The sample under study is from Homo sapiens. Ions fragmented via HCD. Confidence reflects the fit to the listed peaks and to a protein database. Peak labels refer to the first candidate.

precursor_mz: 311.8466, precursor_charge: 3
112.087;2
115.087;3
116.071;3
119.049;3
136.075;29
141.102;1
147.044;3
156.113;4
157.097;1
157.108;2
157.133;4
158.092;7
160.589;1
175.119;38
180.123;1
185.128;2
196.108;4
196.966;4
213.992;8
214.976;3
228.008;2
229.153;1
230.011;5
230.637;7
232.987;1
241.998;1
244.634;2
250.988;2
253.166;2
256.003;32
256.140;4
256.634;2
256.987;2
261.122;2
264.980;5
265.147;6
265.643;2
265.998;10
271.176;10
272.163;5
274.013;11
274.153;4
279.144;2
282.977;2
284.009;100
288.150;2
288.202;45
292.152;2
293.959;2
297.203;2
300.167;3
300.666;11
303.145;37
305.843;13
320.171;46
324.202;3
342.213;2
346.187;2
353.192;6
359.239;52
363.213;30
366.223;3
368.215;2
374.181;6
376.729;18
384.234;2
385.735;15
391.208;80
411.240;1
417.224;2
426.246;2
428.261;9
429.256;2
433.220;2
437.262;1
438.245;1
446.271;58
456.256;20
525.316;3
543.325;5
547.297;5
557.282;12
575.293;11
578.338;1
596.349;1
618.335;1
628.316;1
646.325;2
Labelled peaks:
y1+ +R: 175.119
y2+ +L: 288.202
y3+ +A: 359.239
y3++: 180.123
y4+ +S: 446.271
y5+ +P: 543.325
y5++: 272.163
y7++ +RA: 385.735
b2+ +YR: 320.171
b2++: 160.589
b3+ +A: 391.208
b3++: 196.108
b4++ +P: 244.634
b5+ +S: 575.293
b5++: 288.150
b6+ +A: 646.325
y1-H2O+: 157.108
y1-NH3+: 158.092
y2-NH3+: 271.176
y3-NH3+: 342.213
y4-H2O+: 428.261
y5-H2O+: 525.316
y6-H2O+: 596.349
y7-H2O++: 376.729
b2-NH3+: 303.145
b3-NH3+: 374.181
b5-H2O+: 557.282
b5-H2O++: 279.144
b6-H2O+: 628.316
a3+: 363.213
a5+: 547.297
a6+: 618.335
parent-H2O+++: 305.843
AL-CO internal: 157.133
AL internal: 185.128
immonium R-NH3: 112.087
immonium Y: 136.075
Peptide call: YRAPSALR 99%
Modified residues: none | Elemental formula: C41H68N14O11 | Error: -1.3 ppm | Intensity explained: 65% | From protein: VIP peptides (VIP, P01282) | Protein's organism: Homo sapiens